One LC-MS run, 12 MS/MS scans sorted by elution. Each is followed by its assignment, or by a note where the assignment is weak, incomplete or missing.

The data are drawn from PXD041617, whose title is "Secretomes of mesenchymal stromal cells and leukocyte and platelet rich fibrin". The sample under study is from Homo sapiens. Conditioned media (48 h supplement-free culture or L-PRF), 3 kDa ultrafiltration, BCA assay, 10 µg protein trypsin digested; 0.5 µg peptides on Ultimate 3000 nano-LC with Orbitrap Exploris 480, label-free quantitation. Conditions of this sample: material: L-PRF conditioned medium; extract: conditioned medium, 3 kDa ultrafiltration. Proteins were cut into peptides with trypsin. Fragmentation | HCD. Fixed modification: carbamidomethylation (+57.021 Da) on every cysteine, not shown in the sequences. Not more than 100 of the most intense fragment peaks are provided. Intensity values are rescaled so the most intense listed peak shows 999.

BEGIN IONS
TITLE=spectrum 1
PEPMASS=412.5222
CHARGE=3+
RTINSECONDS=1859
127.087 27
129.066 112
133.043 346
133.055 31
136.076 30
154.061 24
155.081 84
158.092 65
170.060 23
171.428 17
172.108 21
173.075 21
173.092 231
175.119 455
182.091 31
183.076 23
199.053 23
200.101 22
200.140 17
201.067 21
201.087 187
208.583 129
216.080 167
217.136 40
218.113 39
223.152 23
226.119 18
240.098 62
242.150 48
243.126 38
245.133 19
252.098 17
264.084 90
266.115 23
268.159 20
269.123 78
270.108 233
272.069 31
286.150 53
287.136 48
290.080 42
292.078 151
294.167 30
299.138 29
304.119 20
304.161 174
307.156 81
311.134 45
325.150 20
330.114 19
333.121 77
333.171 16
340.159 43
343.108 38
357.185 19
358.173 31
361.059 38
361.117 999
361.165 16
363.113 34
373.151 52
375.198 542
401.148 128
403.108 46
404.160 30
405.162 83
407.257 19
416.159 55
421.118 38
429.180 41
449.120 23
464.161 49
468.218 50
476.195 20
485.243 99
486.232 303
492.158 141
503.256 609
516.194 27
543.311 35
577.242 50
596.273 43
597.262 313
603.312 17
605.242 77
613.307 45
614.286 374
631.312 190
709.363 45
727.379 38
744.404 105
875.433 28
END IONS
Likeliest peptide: AECMLQQAER
Est. probability: 99%
Calculated monoisotopic mass: 1234.5434 Da
Ions assigned: y1 = 175.12; y2 = 304.16; y3 = 375.20; y4 = 503.26; y5 = 631.31; y6 = 744.40; y7 = 875.43; b2 = 201.09; b3 = 361.12; b4 = 492.16; b5 = 605.24; y1-NH3 = 158.09; y2-H2O = 286.15; y2-NH3 = 287.14; y3-H2O = 357.19; y3-NH3 = 358.17; y4-H2O = 485.24; y4-NH3 = 486.23; y4-H2O²⁺ = 243.13; y5-H2O = 613.31; y5-NH3 = 614.29; y5-H2O²⁺ = 307.16; y6-NH3 = 727.38; b2-H2O = 183.08; b3-H2O = 343.11; a2 = 173.09; a3 = 333.12; a4 = 464.16; internal QA-CO = 172.11; internal QA = 200.10; internal ML-CO = 217.14; internal LQ = 242.15; internal ML = 245.13; internal CM-CO = 264.08; internal EC-H2O = 272.07; internal EC = 290.08; internal CM = 292.08; internal ECM-H2O = 403.11; internal CML = 405.16; internal ECM = 421.12; immonium C(cam) = 133.04

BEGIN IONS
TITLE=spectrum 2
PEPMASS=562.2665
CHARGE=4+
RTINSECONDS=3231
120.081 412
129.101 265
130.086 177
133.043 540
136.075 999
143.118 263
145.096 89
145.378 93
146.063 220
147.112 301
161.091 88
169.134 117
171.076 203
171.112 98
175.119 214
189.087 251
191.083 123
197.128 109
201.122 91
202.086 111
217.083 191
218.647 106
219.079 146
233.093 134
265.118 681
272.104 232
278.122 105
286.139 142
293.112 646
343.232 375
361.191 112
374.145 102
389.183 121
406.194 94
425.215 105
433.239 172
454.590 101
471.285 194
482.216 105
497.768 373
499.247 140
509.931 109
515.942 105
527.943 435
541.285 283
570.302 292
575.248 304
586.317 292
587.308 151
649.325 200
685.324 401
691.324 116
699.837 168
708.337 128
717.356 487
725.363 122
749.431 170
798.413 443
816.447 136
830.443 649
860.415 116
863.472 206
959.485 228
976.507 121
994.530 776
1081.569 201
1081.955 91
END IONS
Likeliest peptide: MSAVEGICTSESPVIDHQGTK
Est. probability: 99%
Calculated monoisotopic mass: 2245.0355 Da
Ions assigned: y1 = 147.11; y4 = 433.24; y5 = 570.30; y6 = 685.32; y7 = 798.41; y9 = 994.53; y9²⁺ = 497.77; y10 = 1081.57; y10²⁺ = 541.29; y10³⁺ = 361.19; y12²⁺ = 649.33; y13²⁺ = 699.84; b2 = 219.08; b4 = 389.18; b6 = 575.25; y1-H2O = 129.10; y1-NH3 = 130.09; y9-H2O = 976.51; y13-NH3²⁺ = 691.32; b3-H2O = 272.10; a2 = 191.08; internal VEG = 286.14; immonium C(cam) = 133.04

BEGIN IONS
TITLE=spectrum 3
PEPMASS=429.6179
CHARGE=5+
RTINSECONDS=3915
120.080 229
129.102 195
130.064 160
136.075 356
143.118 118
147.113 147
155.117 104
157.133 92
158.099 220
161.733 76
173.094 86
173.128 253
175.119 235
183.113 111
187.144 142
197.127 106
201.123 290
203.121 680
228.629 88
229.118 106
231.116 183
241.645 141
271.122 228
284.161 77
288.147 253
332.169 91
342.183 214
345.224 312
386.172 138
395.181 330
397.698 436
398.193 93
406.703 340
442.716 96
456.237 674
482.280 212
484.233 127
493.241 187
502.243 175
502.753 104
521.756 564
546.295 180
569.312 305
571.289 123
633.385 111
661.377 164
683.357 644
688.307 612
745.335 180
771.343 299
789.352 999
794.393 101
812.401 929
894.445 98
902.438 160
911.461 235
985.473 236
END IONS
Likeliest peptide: MRPSTDTITVMVENSHGLR
Est. probability: 99%
Calculated monoisotopic mass: 2143.0514 Da
Ions assigned: y1 = 175.12; y3 = 345.22; y4 = 482.28; y4²⁺ = 241.65; y5 = 569.31; y6 = 683.36; y6²⁺ = 342.18; y7 = 812.40; y7²⁺ = 406.70; y8 = 911.46; y8²⁺ = 456.24; y9²⁺ = 521.76; y10²⁺ = 571.29; b2 = 288.15; b6 = 688.31; b7 = 789.35; b7²⁺ = 395.18; b8 = 902.44; b9²⁺ = 502.24; b18²⁺ = 985.47; y7-H2O = 794.39; y7-H2O²⁺ = 397.70; y7-NH3²⁺ = 398.19; y8-NH3 = 894.45; b2-NH3 = 271.12; b7-H2O = 771.34; b7-H2O²⁺ = 386.17; b8-H2O²⁺ = 442.72; b9-H2O²⁺ = 493.24; internal TV-CO = 173.13; internal TV-H2O = 183.11; internal TV = 201.12; internal VM-CO = 203.12; internal VE = 229.12; internal VM = 231.12

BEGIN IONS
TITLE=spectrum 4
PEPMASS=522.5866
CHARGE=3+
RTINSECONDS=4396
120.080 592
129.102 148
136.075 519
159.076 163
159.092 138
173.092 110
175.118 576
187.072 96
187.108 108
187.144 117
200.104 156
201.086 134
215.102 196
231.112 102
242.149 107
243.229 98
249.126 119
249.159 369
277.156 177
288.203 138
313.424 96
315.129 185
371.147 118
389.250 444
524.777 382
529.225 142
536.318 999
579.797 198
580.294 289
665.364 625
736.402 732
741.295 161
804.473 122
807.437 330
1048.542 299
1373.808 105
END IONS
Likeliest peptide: VDAQDETAAEFTLR
Est. probability: 99%
Calculated monoisotopic mass: 1564.7369 Da
Ions assigned: y1 = 175.12; y2 = 288.20; y3 = 389.25; y4 = 536.32; y5 = 665.36; y6 = 736.40; y7 = 807.44; b2 = 215.10; b5 = 529.23; a2 = 187.11; internal DA-CO = 159.08; internal TA = 173.09; internal DA = 187.07; internal AQ = 200.10; internal AE = 201.09; internal FT-H2O = 231.11; internal FT = 249.13; internal DAQ = 315.13; immonium F = 120.08

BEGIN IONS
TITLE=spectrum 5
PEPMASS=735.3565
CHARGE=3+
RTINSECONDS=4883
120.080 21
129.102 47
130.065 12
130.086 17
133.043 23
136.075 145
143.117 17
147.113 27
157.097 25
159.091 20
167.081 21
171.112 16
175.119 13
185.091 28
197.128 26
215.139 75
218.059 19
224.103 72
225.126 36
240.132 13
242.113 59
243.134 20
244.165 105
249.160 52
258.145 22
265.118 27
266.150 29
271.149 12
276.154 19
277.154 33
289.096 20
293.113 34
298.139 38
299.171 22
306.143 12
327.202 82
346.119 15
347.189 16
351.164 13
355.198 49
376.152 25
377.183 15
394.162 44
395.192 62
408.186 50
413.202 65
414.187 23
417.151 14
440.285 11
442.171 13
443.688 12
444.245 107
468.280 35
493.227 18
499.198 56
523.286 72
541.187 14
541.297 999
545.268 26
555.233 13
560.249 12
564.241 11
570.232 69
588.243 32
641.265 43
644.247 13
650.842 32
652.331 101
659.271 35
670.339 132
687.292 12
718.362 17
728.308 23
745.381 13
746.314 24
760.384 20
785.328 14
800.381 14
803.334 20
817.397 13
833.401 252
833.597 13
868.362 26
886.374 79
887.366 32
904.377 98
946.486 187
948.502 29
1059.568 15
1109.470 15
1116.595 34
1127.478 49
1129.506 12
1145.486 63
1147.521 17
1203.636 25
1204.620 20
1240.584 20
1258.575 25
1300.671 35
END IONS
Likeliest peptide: ELGCGAASGTPSGILYEPPAEK
Est. probability: 99%
Calculated monoisotopic mass: 2203.0467 Da
Ions assigned: y1 = 147.11; y2 = 276.15; y3 = 347.19; y4 = 444.25; y5 = 541.30; y5²⁺ = 271.15; y6 = 670.34; y7 = 833.40; y8 = 946.49; y9 = 1059.57; y10 = 1116.60; y11 = 1203.64; y12 = 1300.67; y12²⁺ = 650.84; b2 = 243.13; b6 = 588.24; b8 = 746.31; b9 = 803.33; b10 = 904.38; b13 = 1145.49; b14 = 1258.58; y1-H2O = 129.10; y1-NH3 = 130.09; y2-H2O = 258.15; y5-H2O = 523.29; y6-H2O = 652.33; b2-H2O = 225.13; b4-H2O = 442.17; b5-H2O = 499.20; b6-H2O = 570.23; b7-H2O = 641.27; b8-H2O = 728.31; b9-H2O = 785.33; b10-H2O = 886.37; b13-H2O = 1127.48; a2 = 215.14; a6 = 560.25; internal LG-CO = 143.12; internal PS-CO = 157.10; internal PS-H2O = 167.08; internal LG = 171.11; internal PS = 185.09; internal GC = 218.06; internal PSG-H2O = 224.10; internal PSG = 242.11; internal LY-CO = 249.16; internal YE-CO = 265.12; internal PPA = 266.15; internal LY = 277.15; internal CGA = 289.10; internal YE = 293.11; internal PAE = 298.14; internal GCGA = 346.12; internal PSGI = 355.20; internal EPPA = 395.19; internal PSGIL = 468.28; immonium C(cam) = 133.04; immonium Y = 136.08

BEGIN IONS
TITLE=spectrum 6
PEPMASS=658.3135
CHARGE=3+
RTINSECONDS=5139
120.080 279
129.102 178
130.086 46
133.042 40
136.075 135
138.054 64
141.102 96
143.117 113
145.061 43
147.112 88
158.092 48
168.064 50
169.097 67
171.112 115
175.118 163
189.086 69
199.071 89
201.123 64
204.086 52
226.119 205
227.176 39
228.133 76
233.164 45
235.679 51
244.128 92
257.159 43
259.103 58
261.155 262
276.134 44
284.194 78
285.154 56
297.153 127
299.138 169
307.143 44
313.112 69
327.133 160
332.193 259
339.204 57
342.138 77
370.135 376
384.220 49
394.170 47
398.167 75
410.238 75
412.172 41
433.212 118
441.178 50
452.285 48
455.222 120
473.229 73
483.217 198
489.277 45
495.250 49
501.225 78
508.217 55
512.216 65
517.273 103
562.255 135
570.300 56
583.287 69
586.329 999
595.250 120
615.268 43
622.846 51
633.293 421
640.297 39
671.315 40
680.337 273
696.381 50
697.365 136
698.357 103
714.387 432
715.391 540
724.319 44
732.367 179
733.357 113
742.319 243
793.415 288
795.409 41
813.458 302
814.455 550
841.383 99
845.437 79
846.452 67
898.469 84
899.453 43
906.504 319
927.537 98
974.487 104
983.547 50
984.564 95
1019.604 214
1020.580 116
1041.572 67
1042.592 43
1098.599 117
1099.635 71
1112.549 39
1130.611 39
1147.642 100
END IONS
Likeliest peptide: LFQQSCPTGLVFSNSCK
Est. probability: 90%
Calculated monoisotopic mass: 1971.9183 Da
Ions assigned: y1 = 147.11; y2 = 307.14; y3 = 394.17; y4 = 508.22; y5 = 595.25; y6 = 742.32; y7 = 841.38; y10 = 1112.55; b2 = 261.16; b4 = 517.27; y1-H2O = 129.10; y1-NH3 = 130.09; y6-H2O = 724.32; a2 = 233.16; a4 = 489.28; immonium F = 120.08; immonium C(cam) = 133.04
Probable second peptide in the scan: AVILQGSNDVELVAEGNSR, 3+, precursor 657.68. Ions: b2 = 171.11; y1 = 175.12; b3 = 284.19; y4 = 433.21; y5 = 562.26; y6 = 633.29; y9 = 974.49

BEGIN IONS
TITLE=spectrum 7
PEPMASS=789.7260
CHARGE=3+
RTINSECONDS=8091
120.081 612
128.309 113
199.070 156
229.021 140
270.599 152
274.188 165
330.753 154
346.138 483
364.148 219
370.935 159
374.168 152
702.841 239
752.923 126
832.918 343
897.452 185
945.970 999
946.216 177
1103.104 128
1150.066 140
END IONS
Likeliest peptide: ESFLPEFINGDFDSIRPEVR
Est. probability: 90%
Calculated monoisotopic mass: 2366.1543 Da
Ions assigned: y2 = 274.19; y12²⁺ = 702.84; y14²⁺ = 832.92; y15²⁺ = 897.45; y16²⁺ = 945.97; b3 = 364.15; b2-H2O = 199.07; b3-H2O = 346.14; internal PEF = 374.17; immonium F = 120.08

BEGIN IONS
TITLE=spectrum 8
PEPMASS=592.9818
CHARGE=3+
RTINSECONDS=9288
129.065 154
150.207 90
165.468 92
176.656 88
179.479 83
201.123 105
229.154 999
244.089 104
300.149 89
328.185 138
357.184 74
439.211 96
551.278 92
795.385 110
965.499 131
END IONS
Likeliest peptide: GAQDLVDILQGHMVAPL
Est. probability: 60%
Ions assigned: y2 = 229.15; b2 = 129.07; b8-NH3 = 795.39; internal DLV = 328.19; internal HMVA = 439.21

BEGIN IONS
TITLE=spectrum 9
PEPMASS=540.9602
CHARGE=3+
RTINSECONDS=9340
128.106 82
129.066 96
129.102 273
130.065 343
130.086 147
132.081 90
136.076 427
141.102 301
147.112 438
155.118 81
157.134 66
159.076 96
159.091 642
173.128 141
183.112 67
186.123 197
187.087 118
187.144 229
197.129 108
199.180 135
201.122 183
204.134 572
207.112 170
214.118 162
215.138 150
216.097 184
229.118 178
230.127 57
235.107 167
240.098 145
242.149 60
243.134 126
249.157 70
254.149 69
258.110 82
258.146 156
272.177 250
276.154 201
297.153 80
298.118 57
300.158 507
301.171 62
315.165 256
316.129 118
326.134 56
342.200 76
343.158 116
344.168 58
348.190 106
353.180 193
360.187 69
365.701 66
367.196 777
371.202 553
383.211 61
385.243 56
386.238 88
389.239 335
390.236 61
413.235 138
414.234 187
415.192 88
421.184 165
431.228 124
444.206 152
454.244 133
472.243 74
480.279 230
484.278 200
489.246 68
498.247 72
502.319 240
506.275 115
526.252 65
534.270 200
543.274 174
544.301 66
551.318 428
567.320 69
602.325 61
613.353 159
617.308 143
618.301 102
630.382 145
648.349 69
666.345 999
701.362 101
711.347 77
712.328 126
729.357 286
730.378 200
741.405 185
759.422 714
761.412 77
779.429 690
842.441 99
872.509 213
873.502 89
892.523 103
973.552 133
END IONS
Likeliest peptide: VTNVEWLLDALYGK
Est. probability: 99%
Calculated monoisotopic mass: 1619.8559 Da
Ions assigned: y1 = 147.11; y2 = 204.13; y3 = 367.20; y4 = 480.28; y5 = 551.32; y6 = 666.35; y7 = 779.43; y8 = 892.52; b2 = 201.12; b3 = 315.17; b4 = 414.23; b5 = 543.27; b6 = 729.36; b7 = 842.44; y1-H2O = 129.10; y1-NH3 = 130.09; y2-H2O = 186.12; b2-H2O = 183.11; b3-H2O = 297.15; b5-NH3 = 526.25; b6-H2O = 711.35; b6-NH3 = 712.33; a2 = 173.13; a4 = 386.24; a6 = 701.36; internal LDA = 300.16; internal LLD = 342.20; internal NVE = 343.16; internal ALY = 348.19; internal TNVE = 444.21; immonium Y = 136.08; immonium W = 159.09
Probable second peptide in the scan: LWAYLTIEQLLEK, 3+, precursor 540.64. Ions: y2 = 276.15; y3 = 389.24; y4 = 502.32; b4 = 534.27; y5 = 630.38; y6 = 759.42; y7 = 872.51; y8 = 973.55

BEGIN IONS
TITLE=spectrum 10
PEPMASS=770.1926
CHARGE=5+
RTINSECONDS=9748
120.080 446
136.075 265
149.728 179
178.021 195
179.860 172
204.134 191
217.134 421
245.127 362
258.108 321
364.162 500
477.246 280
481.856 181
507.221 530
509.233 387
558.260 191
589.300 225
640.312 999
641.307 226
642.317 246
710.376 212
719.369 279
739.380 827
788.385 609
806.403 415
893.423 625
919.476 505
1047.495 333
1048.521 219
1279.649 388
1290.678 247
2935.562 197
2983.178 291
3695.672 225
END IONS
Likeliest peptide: HLEEPLSLQELDTSSGVLLPFFDPDTNIVYLCGK
Est. probability: 90%
Calculated monoisotopic mass: 3845.9074 Da
Ions assigned: y2 = 204.13; y3 = 364.16; y4 = 477.25; y5 = 640.31; y6 = 739.38; y11 = 1279.65; y15²⁺ = 893.42; b4 = 509.23; b6 = 719.37; b7 = 806.40; b8 = 919.48; b7-H2O = 788.39; internal PF-CO = 217.13; internal PF = 245.13; internal QE = 258.11; internal PFFD = 507.22; immonium F = 120.08; immonium Y = 136.08

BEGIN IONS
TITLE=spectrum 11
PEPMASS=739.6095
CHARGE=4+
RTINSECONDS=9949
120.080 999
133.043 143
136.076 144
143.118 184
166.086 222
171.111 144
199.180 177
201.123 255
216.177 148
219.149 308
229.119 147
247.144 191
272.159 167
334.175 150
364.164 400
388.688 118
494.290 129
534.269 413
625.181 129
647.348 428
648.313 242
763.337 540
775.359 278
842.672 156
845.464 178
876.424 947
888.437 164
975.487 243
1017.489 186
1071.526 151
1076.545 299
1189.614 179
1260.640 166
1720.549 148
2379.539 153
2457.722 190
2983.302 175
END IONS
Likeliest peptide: VADSSPFALELLISDDCFVLDNGLCGK
Est. probability: 90%
Calculated monoisotopic mass: 2954.4042 Da
Ions assigned: y3 = 364.16; y5 = 534.27; y6 = 648.31; y7 = 763.34; y8 = 876.42; y9 = 975.49; b2 = 171.11; b8 = 775.36; b9 = 888.44; b10 = 1017.49; a2 = 143.12; internal IS = 201.12; internal FV-CO = 219.15; internal LD = 229.12; internal FV = 247.14; immonium F = 120.08; immonium C(cam) = 133.04

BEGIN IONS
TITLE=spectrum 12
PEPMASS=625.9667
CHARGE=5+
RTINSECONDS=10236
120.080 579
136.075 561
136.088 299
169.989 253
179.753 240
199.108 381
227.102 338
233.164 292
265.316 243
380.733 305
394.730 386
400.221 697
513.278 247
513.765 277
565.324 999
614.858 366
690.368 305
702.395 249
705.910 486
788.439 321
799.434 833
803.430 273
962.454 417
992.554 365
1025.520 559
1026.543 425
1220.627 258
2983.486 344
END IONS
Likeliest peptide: RVHANPLLIDVVTYLVALIPEPSAQQLR
Est. probability: 60%
Ions assigned: y6 = 702.40; y7 = 799.43; y7²⁺ = 400.22; y9 = 1025.52; y9²⁺ = 513.28; b7 = 788.44; b7²⁺ = 394.73; b10²⁺ = 565.32; b11²⁺ = 614.86; b2-NH3²⁺ = 120.08; b13-H2O²⁺ = 705.91; internal PE-CO = 199.11; internal PE = 227.10; immonium Y = 136.08